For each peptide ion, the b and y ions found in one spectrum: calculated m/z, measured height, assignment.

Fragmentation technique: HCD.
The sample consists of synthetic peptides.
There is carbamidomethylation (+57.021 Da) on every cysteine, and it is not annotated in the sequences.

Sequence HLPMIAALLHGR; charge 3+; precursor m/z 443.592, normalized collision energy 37
(175.119,25) y1
(185.103,17) y3++
(232.140,25) y2
(241.645,7) y4++
(251.150,100) b2
(333.706,4) y6++
(369.199,49) y3
(479.243,29) b4
(482.283,47) y4
(592.328,17) b5
(595.367,30) y5
(663.365,11) b6
(666.405,34) y6
(734.402,10) b7
(737.442,47) y7
(847.486,3) b8
(850.526,32) y8
(981.566,14) y9

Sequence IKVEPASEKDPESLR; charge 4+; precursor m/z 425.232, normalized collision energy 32
(175.119,12) y1
(235.652,1) b4++
(242.186,6) b2
(284.179,11) b5++
(288.203,5) y2
(301.169,10) y5++
(341.255,2) b3
(375.235,35) y3
(410.210,2) y11+++
(422.730,15) y7++
(470.297,12) b4
(487.251,3) y8++
(504.278,9) y4
(530.767,25) y9++
(549.295,2) b10++
(566.286,9) y10++
(601.330,100) y5
(614.812,5) y11++
(638.387,2) b6
(716.357,26) y6
(844.452,9) y7
(1060.527,1) y9

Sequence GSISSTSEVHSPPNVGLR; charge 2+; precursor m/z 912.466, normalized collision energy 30
(175.119,9) y1
(288.203,1) y2
(345.177,3) b4
(345.224,7) y3
(444.293,2) y4
(488.770,5) y9++
(602.825,2) y11++
(646.341,5) y12++
(655.389,7) y6
(696.865,4) y13++
(740.381,9) y14++
(749.331,4) b8
(752.441,100) y7
(783.897,21) y15++
(839.473,56) y8
(848.400,5) b9
(976.532,58) y9
(985.458,23) b10
(1072.491,47) b11
(1075.601,21) y10
(1204.643,8) y11
(1291.675,10) y12
(1392.723,7) y13
(1479.755,6) y14
(1566.787,2) y15

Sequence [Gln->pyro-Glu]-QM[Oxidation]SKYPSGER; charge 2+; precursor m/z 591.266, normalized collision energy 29
(175.119,6) y1
(259.075,4) b2
(346.107,2) b3
(361.183,3) y3
(418.717,2) y7++
(448.215,4) y4
(462.233,4) y8++
(474.202,6) b4
(545.268,100) y5
(637.265,27) b5
(708.331,35) y6
(836.426,2) y7
(923.458,2) y8
(1007.414,2) b9

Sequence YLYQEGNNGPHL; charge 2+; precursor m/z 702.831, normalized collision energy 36
(269.161,44) y2
(277.155,100) b2
(366.214,60) y3
(423.235,50) y4
(440.218,5) b3
(537.278,23) y5
(651.321,14) y6
(708.342,91) y7
(837.385,85) y8
(965.444,21) y9
(1128.507,52) y10
(1241.591,6) y11